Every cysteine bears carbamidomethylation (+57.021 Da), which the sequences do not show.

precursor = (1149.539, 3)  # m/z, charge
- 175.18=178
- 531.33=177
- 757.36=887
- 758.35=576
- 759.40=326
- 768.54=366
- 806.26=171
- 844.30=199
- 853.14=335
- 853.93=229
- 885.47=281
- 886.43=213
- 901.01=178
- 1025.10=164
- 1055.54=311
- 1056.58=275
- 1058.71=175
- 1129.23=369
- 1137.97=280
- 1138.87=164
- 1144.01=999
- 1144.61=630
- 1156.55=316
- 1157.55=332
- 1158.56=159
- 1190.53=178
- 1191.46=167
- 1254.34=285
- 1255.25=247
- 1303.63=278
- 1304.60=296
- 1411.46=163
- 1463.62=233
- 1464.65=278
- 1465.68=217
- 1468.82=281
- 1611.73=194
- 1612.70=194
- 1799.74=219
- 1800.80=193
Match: EGSTHNWQHITDQIGMFCFTGLKPEQ[+0.9840]VER
Estimated confidence: 0.30
Other contenders: EGSTHNWQHITDQ[+0.9840]IGMFCFTGLKPEQVER, probability 0.20
Same sequence; the site is what is uncertain.
Precursor neutral mass: 3445.595 Da
Fragment assignments (first sequence): 175.18 is y_1, 758.35 is y_6, 759.40 is y_6 isotope, 806.26 is y_13(2+), 844.30 is b_15-17(2+) or b_15-18(2+), 853.14 is b_15(2+), 886.43 is y_7, 1025.10 is y_25(3+), 1058.71 is y_26(3+), 1129.23 is y_19(2+), 1157.55 is y_10, 1158.56 is y_10 isotope, 1190.53 is b_10, 1191.46 is b_10 isotope, 1254.34 is y_21(2+), 1304.60 is y_11, 1411.46 is y_23(2+), 1464.65 is y_12, 1465.68 is y_12 isotope, 1611.73 is y_13, 1612.70 is y_13 isotope, 1799.74 is y_15, 1800.80 is y_15 isotope

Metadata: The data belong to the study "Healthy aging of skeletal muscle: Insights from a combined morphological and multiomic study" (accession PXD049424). The sample is from Homo sapiens. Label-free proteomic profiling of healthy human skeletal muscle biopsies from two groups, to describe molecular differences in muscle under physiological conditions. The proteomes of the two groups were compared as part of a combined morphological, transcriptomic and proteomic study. The proteins were cleaved with trypsin. Setup: Orbitrap Fusion Lumos, HCD. MS2 resolution: low (0.5 m/z tolerance).